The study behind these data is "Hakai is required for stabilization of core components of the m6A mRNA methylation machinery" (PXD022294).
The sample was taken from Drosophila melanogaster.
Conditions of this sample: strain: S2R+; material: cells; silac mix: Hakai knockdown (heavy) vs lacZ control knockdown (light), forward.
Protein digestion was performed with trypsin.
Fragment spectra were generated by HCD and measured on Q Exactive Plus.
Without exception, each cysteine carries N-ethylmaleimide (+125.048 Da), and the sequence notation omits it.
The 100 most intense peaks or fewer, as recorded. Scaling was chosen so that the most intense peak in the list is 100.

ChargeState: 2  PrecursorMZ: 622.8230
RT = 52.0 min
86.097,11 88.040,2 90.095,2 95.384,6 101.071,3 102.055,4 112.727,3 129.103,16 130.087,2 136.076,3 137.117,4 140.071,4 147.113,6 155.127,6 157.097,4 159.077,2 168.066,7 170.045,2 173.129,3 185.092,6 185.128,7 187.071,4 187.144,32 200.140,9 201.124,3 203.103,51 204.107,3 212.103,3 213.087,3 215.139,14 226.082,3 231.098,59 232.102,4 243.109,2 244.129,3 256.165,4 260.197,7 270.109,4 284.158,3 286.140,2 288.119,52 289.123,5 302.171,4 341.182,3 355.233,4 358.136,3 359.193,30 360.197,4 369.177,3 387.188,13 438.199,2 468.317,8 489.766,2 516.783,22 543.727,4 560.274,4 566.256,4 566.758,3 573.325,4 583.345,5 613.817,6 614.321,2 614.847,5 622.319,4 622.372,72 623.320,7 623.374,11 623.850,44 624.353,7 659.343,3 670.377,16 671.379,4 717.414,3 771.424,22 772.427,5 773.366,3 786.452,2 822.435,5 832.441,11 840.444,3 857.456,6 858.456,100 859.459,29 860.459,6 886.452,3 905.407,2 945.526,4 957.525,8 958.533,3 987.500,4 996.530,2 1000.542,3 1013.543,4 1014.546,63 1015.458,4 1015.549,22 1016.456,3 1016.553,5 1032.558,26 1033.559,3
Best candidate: TEGVSTSDIVAR(+10) (99%)
Modified residues: a heavy SILAC label on R12
Formula: C44[13C]6H87N11[15N]4O21
Monoisotopic mass: 1243.6284 Da
Mass error: +2.5 ppm
Share of listed intensity explained: 59%
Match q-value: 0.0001
Interpreted peaks:
185.13 → y1
256.17 → y2
355.23 → y3
468.32 → y4
583.35 → y5
670.38 → y6
771.42 → y7
858.46 → y8
957.53 → y9
1014.55 → y10
231.10 → b2
288.12 → b3
387.19 → b4
840.44 → y8-H2O
996.53 → y10-H2O
213.09 → b2-H2O
270.11 → b3-H2O
369.18 → b4-H2O
203.10 → a2
359.19 → a4
613.82 → p-H2O^2
129.10 → internal GV-CO
157.10 → internal GV
159.08 → internal EG-CO
187.07 → internal EG
244.13 → internal GVS
286.14 → internal EGV
86.10 → immonium L/I
88.04 → immonium D
102.06 → immonium E
204.11 → a2 13C
232.10 → b2 13C
289.12 → b3 13C
360.20 → a4 13C
614.32 → p-H2O^2 13C
671.38 → y6 13C
772.43 → y7 13C
859.46 → y8 13C
860.46 → y8 13C2
958.53 → y9 13C
1015.55 → y10 13C
1016.55 → y10 13C2